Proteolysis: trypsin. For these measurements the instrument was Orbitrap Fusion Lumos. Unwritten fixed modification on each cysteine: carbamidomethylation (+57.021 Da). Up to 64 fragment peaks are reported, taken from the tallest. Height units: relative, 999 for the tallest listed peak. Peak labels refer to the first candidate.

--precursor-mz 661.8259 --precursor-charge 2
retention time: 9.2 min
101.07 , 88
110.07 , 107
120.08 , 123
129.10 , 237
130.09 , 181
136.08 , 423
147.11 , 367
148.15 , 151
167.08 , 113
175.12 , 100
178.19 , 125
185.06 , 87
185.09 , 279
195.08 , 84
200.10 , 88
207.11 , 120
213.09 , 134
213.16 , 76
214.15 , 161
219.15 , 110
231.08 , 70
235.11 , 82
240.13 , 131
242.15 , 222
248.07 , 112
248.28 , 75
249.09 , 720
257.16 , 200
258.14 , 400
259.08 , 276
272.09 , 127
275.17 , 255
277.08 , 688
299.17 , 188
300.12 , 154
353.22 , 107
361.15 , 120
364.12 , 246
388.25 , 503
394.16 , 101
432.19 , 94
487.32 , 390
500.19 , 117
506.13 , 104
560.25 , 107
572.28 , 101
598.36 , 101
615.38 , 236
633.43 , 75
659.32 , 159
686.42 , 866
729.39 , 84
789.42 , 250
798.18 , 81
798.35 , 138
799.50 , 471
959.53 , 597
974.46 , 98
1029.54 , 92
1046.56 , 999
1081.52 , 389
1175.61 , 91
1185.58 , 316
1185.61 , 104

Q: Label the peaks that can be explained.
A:
mz,ion
147.11,y(1)
275.17,y(2)
388.25,y(3)
487.32,y(4)
615.38,y(5)
686.42,y(6)
799.50,y(7)
959.53,y(8)
1046.56,y(9)
1175.61,y(10)
277.08,b(2)
364.12,b(3)
129.10,y(1)-18
130.09,y(1)-17
257.16,y(2)-18
258.14,y(2)-17
598.36,y(5)-17
1029.54,y(9)-17
213.09,b(2)-64
259.08,b(2)-18
300.12,b(3)-64
506.13,b(4)-18
249.09,a(2)
200.10,internal AQ
213.16,internal VL
214.15,internal LQ-28
242.15,internal LQ
248.07,internal SC
299.17,internal AQV
361.15,internal SCL
432.19,internal SCLA
101.07,imm Q

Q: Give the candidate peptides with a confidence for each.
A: M[+15.9949]ESCLAQVLQK - secure, 99%

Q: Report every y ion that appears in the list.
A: y1, y2, y3, y4, y5, y6, y7, y8, y9 and y10.

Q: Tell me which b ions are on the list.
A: b2 and b3.